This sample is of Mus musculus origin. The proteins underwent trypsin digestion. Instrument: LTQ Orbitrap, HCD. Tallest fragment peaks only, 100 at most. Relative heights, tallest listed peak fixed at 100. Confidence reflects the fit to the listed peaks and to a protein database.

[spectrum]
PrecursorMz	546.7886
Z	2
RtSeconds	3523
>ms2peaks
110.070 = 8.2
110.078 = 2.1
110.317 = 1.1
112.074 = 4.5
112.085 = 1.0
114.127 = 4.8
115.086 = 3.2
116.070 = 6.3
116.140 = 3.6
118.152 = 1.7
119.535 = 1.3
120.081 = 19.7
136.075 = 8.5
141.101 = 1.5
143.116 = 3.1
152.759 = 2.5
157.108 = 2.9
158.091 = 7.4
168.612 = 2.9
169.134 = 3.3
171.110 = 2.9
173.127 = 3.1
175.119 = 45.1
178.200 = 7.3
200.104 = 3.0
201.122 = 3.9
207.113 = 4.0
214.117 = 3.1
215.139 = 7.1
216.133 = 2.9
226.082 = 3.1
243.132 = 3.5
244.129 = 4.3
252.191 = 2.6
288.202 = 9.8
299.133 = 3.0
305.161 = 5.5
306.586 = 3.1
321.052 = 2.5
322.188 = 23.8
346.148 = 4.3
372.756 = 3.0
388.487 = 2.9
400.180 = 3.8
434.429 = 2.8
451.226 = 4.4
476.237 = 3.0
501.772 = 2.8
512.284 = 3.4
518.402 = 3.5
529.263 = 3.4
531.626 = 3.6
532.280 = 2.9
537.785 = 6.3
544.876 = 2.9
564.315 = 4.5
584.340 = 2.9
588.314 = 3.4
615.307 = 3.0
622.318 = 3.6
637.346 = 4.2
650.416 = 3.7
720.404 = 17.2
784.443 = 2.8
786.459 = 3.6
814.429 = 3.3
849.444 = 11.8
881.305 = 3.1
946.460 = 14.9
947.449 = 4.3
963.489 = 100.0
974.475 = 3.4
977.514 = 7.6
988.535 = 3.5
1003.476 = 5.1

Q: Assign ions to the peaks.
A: y1+ = 175.119, y2+ = 322.188, y3+ = 451.226, y4+ = 564.315, y6+ = 720.404, y7+ = 849.444, y8+ = 963.489, b2+ = 244.129, b5+ = 529.263, y1-H2O+ = 157.108, y1-NH3+ = 158.091, y2-NH3+ = 305.161, y8-NH3+ = 946.460, a2+ = 216.133, prec-H2O++ = 537.785, internal IE-CO = 215.139, internal IE = 243.132, internal NEGV = 400.180, immonium F = 120.081

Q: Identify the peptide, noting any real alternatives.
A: (me2)-TNEGVIEFR
How sure: 90%
Other contenders: none

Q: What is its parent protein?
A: Serine/arginine-rich splicing factor 6 (Srsf6, Q3TWW8), residues 146 to 154.